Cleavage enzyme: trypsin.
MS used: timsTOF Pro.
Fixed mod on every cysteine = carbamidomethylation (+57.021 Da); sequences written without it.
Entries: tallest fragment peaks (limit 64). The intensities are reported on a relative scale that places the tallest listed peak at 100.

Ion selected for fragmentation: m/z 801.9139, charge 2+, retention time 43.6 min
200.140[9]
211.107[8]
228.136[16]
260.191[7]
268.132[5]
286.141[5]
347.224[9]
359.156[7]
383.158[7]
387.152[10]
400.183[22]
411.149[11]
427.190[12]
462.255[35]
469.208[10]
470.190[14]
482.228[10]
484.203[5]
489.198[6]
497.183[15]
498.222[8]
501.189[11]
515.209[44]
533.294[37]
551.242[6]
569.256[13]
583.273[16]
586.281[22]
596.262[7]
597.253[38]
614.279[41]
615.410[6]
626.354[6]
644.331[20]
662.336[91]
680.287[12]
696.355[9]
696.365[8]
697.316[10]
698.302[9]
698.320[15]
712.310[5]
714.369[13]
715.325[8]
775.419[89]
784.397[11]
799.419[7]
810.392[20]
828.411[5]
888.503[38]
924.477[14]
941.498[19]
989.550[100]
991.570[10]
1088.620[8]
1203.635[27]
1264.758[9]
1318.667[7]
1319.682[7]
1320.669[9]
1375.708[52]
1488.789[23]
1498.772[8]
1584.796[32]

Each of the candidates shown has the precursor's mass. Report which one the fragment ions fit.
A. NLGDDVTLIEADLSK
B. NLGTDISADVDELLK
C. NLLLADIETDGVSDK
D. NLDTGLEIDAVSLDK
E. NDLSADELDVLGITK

A, peptide NLGDDVTLIEADLSK. Ion types: b and y; matched: 19 for A, 4 for B, 4 for C, 4 for D and 1 for E.

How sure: firm
Explained peaks:
m/z 200.140: a2
m/z 211.107: b2-NH3
m/z 228.136: b2
m/z 268.132: b3-NH3
m/z 286.141: internal-LGD
m/z 347.224: y3
m/z 383.158: b4-NH3
m/z 387.152: internal-GDDV
m/z 400.183: b4
m/z 462.255: y4
m/z 515.209: b5
m/z 533.294: y5
m/z 586.281: a6
m/z 596.262: b6-H2O
m/z 597.253: b6-NH3
m/z 614.279: b6
m/z 644.331: y6-H2O
m/z 662.336: y6
m/z 697.316: b7-H2O
m/z 698.302: b7-NH3
m/z 715.325: b7
m/z 775.419: y7
m/z 810.392: b8-H2O
m/z 828.411: b8
m/z 888.503: y8
m/z 924.477: b9-NH3
m/z 941.498: b9
m/z 989.550: y9
m/z 1088.620: y10
m/z 1203.635: y11
m/z 1318.667: y12
m/z 1375.708: y13
m/z 1488.789: y14